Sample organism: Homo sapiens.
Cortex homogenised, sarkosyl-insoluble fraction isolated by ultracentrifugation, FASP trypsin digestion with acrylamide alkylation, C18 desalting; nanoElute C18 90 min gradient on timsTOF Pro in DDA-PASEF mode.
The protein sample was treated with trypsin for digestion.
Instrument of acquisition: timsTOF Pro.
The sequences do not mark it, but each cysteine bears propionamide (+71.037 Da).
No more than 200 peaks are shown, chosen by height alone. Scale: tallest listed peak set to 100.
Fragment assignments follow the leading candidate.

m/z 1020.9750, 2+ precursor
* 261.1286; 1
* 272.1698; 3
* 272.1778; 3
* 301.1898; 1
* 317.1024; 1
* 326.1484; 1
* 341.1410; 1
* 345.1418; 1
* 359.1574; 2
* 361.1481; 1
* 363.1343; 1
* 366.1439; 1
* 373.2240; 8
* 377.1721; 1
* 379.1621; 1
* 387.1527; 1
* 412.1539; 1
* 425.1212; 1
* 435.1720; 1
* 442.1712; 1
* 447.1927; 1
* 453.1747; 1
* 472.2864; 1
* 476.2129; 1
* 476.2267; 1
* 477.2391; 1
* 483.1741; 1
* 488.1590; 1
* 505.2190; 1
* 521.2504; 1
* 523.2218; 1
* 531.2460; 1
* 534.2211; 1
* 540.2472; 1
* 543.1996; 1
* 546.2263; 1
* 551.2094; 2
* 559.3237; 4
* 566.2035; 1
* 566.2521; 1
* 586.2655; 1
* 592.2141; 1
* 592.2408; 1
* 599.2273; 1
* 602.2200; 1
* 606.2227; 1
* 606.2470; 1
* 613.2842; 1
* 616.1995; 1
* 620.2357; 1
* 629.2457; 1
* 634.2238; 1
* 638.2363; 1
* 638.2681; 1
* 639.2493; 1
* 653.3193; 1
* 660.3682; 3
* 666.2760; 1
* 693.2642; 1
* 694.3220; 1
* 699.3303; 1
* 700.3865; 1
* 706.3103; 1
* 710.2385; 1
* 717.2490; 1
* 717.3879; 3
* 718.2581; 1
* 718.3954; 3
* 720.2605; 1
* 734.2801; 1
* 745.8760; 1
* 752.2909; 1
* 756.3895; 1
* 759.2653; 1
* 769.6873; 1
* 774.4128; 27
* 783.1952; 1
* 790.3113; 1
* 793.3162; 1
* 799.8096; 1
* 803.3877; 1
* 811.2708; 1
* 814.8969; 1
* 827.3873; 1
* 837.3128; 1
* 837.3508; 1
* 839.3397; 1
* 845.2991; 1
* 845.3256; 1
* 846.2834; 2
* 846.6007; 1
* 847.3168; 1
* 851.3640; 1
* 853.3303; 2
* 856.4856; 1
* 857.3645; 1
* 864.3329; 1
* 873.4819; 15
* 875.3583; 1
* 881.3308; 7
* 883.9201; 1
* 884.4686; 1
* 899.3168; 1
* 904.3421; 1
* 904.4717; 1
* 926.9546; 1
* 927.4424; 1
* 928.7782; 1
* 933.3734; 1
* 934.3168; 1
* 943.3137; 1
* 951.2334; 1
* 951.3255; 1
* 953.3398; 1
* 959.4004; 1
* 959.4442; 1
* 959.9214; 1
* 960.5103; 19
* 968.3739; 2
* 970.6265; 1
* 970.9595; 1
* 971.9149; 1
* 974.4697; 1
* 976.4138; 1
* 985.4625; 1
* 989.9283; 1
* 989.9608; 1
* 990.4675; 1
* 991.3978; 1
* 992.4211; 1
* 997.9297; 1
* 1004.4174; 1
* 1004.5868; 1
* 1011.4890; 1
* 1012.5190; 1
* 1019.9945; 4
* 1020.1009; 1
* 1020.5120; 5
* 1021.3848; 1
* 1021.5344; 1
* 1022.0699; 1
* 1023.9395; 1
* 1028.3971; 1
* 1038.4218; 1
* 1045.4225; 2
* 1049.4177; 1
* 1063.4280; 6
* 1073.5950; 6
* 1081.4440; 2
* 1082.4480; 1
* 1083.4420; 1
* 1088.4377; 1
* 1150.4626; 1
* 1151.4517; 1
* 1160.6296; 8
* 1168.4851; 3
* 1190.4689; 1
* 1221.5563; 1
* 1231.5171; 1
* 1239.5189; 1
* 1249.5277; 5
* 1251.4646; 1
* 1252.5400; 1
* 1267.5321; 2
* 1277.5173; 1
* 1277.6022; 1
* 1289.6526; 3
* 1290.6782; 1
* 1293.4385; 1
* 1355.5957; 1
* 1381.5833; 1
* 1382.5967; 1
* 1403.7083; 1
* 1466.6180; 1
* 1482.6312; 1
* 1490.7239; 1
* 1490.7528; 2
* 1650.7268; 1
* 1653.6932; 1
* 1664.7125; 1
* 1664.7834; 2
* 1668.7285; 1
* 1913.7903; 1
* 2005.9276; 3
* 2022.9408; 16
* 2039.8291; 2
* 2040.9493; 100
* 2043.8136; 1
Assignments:
mz,ion
272.1698,y2 +PR
373.2240,y3 +T
472.2864,y4 +V
559.3237,y5 +S
660.3682,y6 +T
717.3879,y7 +G
774.4128,y8 +G
873.4819,y9 +V
960.5103,y10 +S
1073.5950,y11 +L
1160.6296,y12 +S
1289.6526,y13 +E
1403.7083,y14 +N
1490.7528,y15 +S
745.8760,y15(2+)
1664.7834,y16 +C
926.9546,y18(2+) +ST
377.1721,b4
551.2094,b5 +C
638.2363,b6 +S
752.2909,b7 +N
881.3308,b8 +E
968.3739,b9 +S
1081.4440,b10 +L
1168.4851,b11 +S
1267.5321,b12 +V
1381.5833,b14 +GG
1482.6312,b15 +T
1668.7285,b17 +SV
756.3895,y8-H2O
359.1574,b4-H2O
620.2357,b6-H2O
734.2801,b7-H2O
951.3255,b9-NH3
1063.4280,b10-H2O
1150.4626,b11-H2O
1151.4517,b11-NH3
1249.5277,b12-H2O
1650.7268,b17-H2O
523.2218,a5
853.3303,a8
2040.9493,precursor
363.1343,internal-STC
1082.4480,b10 13C
1083.4420,b10 13C2
1382.5967,b14 13C
Hits:
- TSSTCSNESLSVGGTSVTPR [99%]
Modifications: only the fixed ones; Calculated monoisotopic mass: 2039.9430 Da; Bond coverage: 16 of 19; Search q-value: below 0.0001; Taxon: Homo sapiens; Residues whose order the peaks leave open: T1-S2, S3-T4, P19-R20